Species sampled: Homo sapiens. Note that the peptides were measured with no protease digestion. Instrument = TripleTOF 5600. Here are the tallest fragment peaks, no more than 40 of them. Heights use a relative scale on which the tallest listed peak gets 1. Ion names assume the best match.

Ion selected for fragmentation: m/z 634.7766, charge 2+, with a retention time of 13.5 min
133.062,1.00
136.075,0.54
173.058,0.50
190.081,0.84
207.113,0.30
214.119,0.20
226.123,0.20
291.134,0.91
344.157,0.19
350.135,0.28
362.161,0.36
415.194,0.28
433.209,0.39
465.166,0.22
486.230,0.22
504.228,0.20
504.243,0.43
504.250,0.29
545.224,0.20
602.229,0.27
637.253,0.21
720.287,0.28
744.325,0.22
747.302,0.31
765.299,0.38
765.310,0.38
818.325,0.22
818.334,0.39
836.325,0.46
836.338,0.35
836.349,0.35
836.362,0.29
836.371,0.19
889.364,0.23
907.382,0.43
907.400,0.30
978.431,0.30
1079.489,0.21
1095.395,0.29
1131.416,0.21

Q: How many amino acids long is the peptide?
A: Its length is 14 residues.

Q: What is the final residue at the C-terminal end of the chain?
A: Asparagine, N.

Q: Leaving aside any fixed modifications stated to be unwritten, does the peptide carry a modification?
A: None.

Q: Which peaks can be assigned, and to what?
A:
133.06  y1 +N
190.08  y2 +G
291.13  y3 +T
362.16  y4 +A
433.21  y5 +A
504.24  y6 +A
350.14  b3 +YAD
465.17  b4 +D
637.25  b6 +TA
765.31  b8 +GA
836.34  b9 +A
907.38  b10 +A
978.43  b11 +A
1079.49  b12 +T
173.06  y2-NH3
344.16  y4-H2O
415.19  y5-H2O
486.23  y6-H2O
747.30  b8-H2O
818.33  b9-H2O
889.36  b10-H2O
207.11  a2
214.12  int AAA
136.08  immonium Y

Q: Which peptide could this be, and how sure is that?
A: {"YADDTAGAAAATGN": 0.99}

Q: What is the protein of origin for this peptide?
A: N(4)-(beta-N-acetylglucosaminyl)-L-asparaginase (AGA, P20933), residues 246 to 259.

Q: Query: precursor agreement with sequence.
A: The deviation from the calculated m/z of 634.7731 is +5.5 ppm.

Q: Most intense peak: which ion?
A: It is y1 at m/z 133.062: the last residue (N), charge 1+.

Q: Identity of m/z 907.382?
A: The ion observed at m/z 907.382 is b10. It represents the first 10 residues (YADDTAGAAA), charge 1+.